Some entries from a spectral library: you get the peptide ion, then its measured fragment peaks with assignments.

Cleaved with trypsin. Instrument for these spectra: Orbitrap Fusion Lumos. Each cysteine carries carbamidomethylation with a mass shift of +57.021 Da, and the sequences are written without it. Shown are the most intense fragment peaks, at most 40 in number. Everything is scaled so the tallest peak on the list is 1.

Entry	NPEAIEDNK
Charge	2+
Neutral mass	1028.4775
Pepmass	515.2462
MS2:
129.102; 0.50 y1-H2O
130.086; 0.08 y1-NH3
147.113; 0.18 y1
184.108; 0.19 a2
195.076; 0.40 b2-NH3
199.107; 0.18 internal-PE-CO
212.103; 0.31 b2
213.086; 0.11
226.118; 0.20
227.101; 0.22 internal-PE
244.128; 0.18 y2-NH3
261.155; 0.91 y2
282.108; 0.11
298.139; 0.21 internal-PEA
306.107; 0.14
307.091; 0.36
308.124; 0.56
323.134; 0.17 b3-H2O
324.118; 0.32 b3-NH3
336.119; 0.20
341.145; 0.29 b3
358.159; 0.11 internal-IED
376.182; 0.33 y3
395.154; 0.20 b4-NH3
412.180; 0.18 b4
421.209; 0.15
452.176; 0.08
487.211; 0.49 y4-H2O
505.224; 1.00 y4
618.308; 0.58 y5
655.290; 0.11 internal-PEAIED
689.344; 0.96 y6
735.275; 0.10
800.376; 0.45 y7-H2O
818.387; 0.55 y7
828.371; 0.26
897.420; 0.19
915.440; 0.96 y8
925.427; 0.09
995.430; 0.75
$$$$
P(correct): 0.99

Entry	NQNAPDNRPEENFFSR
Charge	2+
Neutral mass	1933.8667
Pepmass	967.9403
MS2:
120.080; 0.01 imm. F
132.076; 0.02
175.119; 0.04 y1
226.083; 0.02 b2-NH3
243.109; 0.06 b2
245.123; 0.01 y2-NH3
340.125; 0.02 b3-NH3
357.152; 0.03 b3
428.187; 0.03 b4
639.305; 0.01 y10-H2O^2+
670.331; 0.02 y5
754.346; 0.02 y12^2+
799.371; 0.02 y6
910.417; 0.02 b8
958.942; 0.02 precursor-H2O^2+
959.428; 0.09 precursor-NH3^2+
1025.469; 0.09 y8
1265.560; 0.01 b11
1278.563; 0.02
1295.608; 0.26 y10
1490.666; 0.03 y12-NH3
1899.833; 0.03
1934.869; 1.00 precursor
$$$$
P(correct): 0.99

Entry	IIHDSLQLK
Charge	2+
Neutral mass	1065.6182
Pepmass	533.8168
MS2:
110.071; 0.15 imm. H
129.102; 0.11 y1-H2O
130.086; 0.05 y1-NH3
147.113; 0.12 y1
178.190; 0.03
185.091; 0.07
199.180; 0.23 a2
213.087; 0.40
227.175; 0.03 b2
251.150; 0.04 internal-IH
253.092; 0.08 internal-HD
260.197; 0.09 y2
298.175; 0.07
340.125; 0.02 internal-HDS
364.231; 0.06 b3
371.233; 0.02 y3-NH3
388.254; 0.03 y3
411.725; 0.03 y7-H2O^2+
420.731; 1.00 y7^2+
431.234; 0.06
453.209; 0.03 internal-IHDS
477.274; 0.14 y8^2+
546.261; 0.04
566.290; 0.04 b5
581.266; 0.10
588.373; 0.10 y5
643.314; 0.23
661.362; 0.02 b6-H2O
666.349; 0.02
679.371; 0.04 b6
694.349; 0.12
703.396; 0.25 y6
723.348; 0.02
740.366; 0.62
740.516; 0.02
807.437; 0.07 b7
822.448; 0.04 y7-H2O
840.285; 0.02
840.455; 0.36 y7
953.534; 0.03 y8
$$$$
P(correct): 0.99

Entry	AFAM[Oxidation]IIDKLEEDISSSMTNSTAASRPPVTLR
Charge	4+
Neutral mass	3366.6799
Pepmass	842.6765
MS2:
120.081; 0.04 imm. F
175.119; 0.06 y1
191.117; 0.08 a2
199.179; 0.05 internal-II-CO
201.124; 0.04 internal-IS
219.079; 0.04 internal-AM[Oxidation]
219.112; 0.05 b2
227.175; 0.05 internal-II
290.148; 0.05 b3
389.213; 0.04
437.185; 0.04 b4
550.270; 0.03 b5
682.422; 0.07 y6
696.844; 0.04 b12^2+
730.329; 0.04
776.450; 0.10
805.452; 0.04
844.943; 0.20 y16^2+
845.432; 0.09
889.943; 0.04
899.497; 0.03
909.954; 0.03
914.453; 0.04
922.976; 0.03 y18-H2O^2+
923.458; 0.07 y18-NH3^2+
988.510; 0.04 y19^2+
989.024; 0.05
989.513; 0.04
1027.532; 0.03
1046.025; 0.04 y20^2+
1047.045; 0.03
1148.605; 0.07 b10
1175.572; 0.05
1212.635; 0.04
1369.753; 0.09 y13
1392.679; 0.07 b12
1470.796; 0.35 y14
1601.846; 0.18 y15
1775.910; 0.42 y17
1862.932; 1.00 y18
$$$$
P(correct): 0.99